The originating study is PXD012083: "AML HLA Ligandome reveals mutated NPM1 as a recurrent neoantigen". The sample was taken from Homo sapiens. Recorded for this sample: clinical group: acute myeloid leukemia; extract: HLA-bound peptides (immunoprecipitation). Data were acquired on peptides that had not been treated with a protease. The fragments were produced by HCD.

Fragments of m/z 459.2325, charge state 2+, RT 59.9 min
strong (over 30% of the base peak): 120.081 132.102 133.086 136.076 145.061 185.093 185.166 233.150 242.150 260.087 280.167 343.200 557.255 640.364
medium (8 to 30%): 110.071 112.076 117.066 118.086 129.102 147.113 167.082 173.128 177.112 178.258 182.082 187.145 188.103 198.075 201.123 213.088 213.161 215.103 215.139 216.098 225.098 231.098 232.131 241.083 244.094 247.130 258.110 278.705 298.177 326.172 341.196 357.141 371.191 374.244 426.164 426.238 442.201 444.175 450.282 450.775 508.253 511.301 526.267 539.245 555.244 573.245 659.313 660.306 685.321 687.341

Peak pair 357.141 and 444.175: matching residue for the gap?
The match is serine (S): gap 87.034, residue mass 87.032.

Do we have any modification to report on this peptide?
Modifications to report: none.

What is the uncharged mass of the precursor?
The m/z less the proton mass (1.00728), all multiplied by 2, is 916.450 Da.

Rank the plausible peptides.
SGDPSIQTL [very high, 99%]

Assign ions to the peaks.
117.066: a2, 132.102: y1, 145.061: b2, 215.139: y2-H2O, 233.150: y2, 260.087: b3, 280.167: PSI-H2O internal, 298.177: PSI internal, 343.200: y3-H2O, 357.141: b4, 426.164: b5-H2O, 426.238: PSIQ internal, 444.175: b5, 539.245: b6-H2O, 557.255: b6, 640.364: y6-H2O, 685.321: b7

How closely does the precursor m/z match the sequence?
Using the theoretical m/z of 459.2324, one obtains an error of +0.3 ppm.